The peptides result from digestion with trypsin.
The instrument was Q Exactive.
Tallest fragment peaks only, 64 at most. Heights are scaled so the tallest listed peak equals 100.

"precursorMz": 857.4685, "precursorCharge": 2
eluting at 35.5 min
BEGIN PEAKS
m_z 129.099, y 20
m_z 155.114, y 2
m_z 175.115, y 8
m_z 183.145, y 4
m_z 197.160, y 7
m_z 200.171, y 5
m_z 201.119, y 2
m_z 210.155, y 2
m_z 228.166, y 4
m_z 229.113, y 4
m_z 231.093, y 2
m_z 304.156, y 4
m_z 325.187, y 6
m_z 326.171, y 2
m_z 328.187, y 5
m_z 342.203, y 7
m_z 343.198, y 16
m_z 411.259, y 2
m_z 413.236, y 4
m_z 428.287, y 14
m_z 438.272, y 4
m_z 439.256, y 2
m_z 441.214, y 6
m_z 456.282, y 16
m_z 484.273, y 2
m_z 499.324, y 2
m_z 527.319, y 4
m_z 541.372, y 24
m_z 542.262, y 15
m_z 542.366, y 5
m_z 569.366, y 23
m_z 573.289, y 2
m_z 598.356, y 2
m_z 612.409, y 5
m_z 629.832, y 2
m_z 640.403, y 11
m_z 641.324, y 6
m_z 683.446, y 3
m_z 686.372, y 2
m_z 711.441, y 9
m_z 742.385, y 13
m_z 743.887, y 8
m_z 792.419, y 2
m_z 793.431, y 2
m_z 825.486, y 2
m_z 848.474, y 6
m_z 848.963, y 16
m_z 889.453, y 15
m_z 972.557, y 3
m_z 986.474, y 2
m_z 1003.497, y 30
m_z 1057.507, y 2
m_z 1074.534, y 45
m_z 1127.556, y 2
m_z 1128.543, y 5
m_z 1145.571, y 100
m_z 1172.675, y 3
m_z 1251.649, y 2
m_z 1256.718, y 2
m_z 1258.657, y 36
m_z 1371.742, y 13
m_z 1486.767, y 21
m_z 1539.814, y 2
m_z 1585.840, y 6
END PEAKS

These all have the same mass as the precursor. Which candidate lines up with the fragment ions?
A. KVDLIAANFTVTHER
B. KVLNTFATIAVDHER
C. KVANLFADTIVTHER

KVDLIAANFTVTHER, option A.

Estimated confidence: very high, 99%
Ions assigned: 325.187 -> b3-18; 326.171 -> b3-17; 328.187 -> int. VDL; 342.203 -> int. DLI; 343.198 -> b3; 413.236 -> int. DLIA; 428.287 -> a4; 438.272 -> b4-18; 439.256 -> b4-17; 456.282 -> b4; 541.372 -> a5; 542.366 -> a5 isotope; 569.366 -> b5; 573.289 -> y10^2+; 612.409 -> a6; 629.832 -> y11^2+; 640.403 -> b6; 683.446 -> a7; 686.372 -> y12^2+; 711.441 -> b7; 742.385 -> y6; 743.887 -> y13^2+; 825.486 -> b8; 848.963 -> precursor-17^2+; 889.453 -> y7; 972.557 -> b9; 986.474 -> y8-17; 1003.497 -> y8; 1057.507 -> y9-17; 1074.534 -> y9; 1127.556 -> y10-18; 1128.543 -> y10-17; 1145.571 -> y10; 1172.675 -> b11; 1258.657 -> y11; 1371.742 -> y12; 1486.767 -> y13; 1539.814 -> b14; 1585.840 -> y14